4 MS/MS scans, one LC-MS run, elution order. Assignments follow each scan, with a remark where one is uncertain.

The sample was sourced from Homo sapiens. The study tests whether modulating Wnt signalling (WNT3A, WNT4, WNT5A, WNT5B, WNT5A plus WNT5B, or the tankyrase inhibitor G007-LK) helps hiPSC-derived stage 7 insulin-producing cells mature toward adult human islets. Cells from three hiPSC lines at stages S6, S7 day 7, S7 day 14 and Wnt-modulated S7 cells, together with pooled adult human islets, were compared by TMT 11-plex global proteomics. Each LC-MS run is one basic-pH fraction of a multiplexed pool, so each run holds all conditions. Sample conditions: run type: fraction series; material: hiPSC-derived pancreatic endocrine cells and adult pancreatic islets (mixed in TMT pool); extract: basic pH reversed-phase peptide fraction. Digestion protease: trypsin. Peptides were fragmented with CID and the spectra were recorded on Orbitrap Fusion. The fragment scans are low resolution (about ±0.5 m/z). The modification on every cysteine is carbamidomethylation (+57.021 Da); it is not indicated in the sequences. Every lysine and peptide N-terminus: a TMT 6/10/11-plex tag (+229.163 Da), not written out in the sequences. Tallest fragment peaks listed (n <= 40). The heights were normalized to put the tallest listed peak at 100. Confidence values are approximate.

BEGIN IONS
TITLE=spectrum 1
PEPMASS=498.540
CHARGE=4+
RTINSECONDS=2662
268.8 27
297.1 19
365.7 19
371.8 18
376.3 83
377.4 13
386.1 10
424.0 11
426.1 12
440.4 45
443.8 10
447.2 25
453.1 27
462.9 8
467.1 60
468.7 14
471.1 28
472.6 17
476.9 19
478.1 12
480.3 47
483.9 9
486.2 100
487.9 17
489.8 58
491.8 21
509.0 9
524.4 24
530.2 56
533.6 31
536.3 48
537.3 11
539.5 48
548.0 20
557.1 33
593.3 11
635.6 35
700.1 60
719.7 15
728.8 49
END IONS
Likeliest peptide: THTGEKPFVCK (90%)
Bond coverage: 4 of 10
Peak labels: 376.3 y(1) | 536.3 y(2) | 268.8 y(2)^2 | 635.6 y(3) | 557.1 b(6)^2 | 371.8 b(6)^3 | 728.8 b(9)^2 | 486.2 b(9)^3 | 539.5 b(10)^3 | 548.0 b(6)-H2O^2 | 440.4 y(5)^2 or a(2) | 377.4 y(1)+i | 537.3 y(2)+i

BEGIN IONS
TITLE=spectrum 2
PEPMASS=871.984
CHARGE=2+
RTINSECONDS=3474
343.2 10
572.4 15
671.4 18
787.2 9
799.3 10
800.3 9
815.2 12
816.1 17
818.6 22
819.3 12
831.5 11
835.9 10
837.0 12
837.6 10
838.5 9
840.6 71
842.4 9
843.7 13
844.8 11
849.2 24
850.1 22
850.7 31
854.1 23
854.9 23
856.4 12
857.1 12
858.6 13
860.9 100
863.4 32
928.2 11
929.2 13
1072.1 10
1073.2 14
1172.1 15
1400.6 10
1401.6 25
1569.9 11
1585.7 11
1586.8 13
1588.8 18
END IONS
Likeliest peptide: LTQVQEAQLQAER (90%)
Bond coverage: 5 of 12
From protein: Serine/threonine-protein kinase MRCK gamma (CDC42BPG, Q6DT37)
Protein's organism: Homo sapiens
Peak labels: 815.2 y(7) | 1400.6 y(12) | 343.2 b(1) | 572.4 b(3) | 671.4 b(4) | 799.3 b(5)

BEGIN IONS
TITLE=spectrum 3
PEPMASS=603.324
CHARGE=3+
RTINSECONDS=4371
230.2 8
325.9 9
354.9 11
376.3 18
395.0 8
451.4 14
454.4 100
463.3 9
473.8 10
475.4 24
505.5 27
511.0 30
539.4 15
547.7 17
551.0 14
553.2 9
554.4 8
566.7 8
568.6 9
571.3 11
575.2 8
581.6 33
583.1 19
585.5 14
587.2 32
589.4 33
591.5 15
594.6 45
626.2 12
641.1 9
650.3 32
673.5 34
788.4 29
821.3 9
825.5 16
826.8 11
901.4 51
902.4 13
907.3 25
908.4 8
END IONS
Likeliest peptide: TQTVELPCPPPSPR (80%)
Peak labels: 553.2 y(5) | 650.3 y(6) | 325.9 y(6)^2 | 907.3 y(8) | 454.4 y(8)^2 | 511.0 y(9)^2 | 575.2 y(10)^2 | 788.4 b(5) | 901.4 b(6) | 902.4 b(6)+i | 908.4 y(8)+i

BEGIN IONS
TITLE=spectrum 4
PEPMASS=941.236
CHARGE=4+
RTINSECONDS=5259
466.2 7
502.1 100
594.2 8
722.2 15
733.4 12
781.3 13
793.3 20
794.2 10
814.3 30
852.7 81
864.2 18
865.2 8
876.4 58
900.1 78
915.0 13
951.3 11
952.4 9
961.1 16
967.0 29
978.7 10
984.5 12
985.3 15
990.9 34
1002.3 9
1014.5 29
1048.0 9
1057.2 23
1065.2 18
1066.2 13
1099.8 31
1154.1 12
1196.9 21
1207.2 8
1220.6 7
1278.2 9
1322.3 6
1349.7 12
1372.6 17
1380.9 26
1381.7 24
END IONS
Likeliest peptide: RQSGQTDPLQKEELQSGVDAANSAAQQYQR (99%)
Bond coverage: 15 of 29
From protein: Ras GTPase-activating-like protein IQGAP1 (IQGAP1, P46940)
Protein's organism: Homo sapiens
Peak labels: 466.2 y(3) | 594.2 y(4) | 722.2 y(5) | 793.3 y(6) | 864.2 y(7) | 951.3 y(8) | 1065.2 y(9) | 1207.2 y(11) | 1322.3 y(12) | 1380.9 y(23)^2 | 1002.3 b(7) | 502.1 b(7)^2 | 978.7 b(13)^2 | 781.3 b(17)^3 | 1220.6 b(18)^2 | 814.3 b(18)^3 | 1278.2 b(19)^2 | 852.7 b(19)^3 | 876.4 b(20)^3 | 900.1 b(21)^3 | 967.0 b(23)^3 | 990.9 b(24)^3 | 1154.1 b(28)^3 | 1196.9 b(29)^3 | 984.5 b(7)-H2O or b(24)-H2O^3 | 794.2 y(6)+i | 865.2 y(7)+i | 1066.2 y(9)+i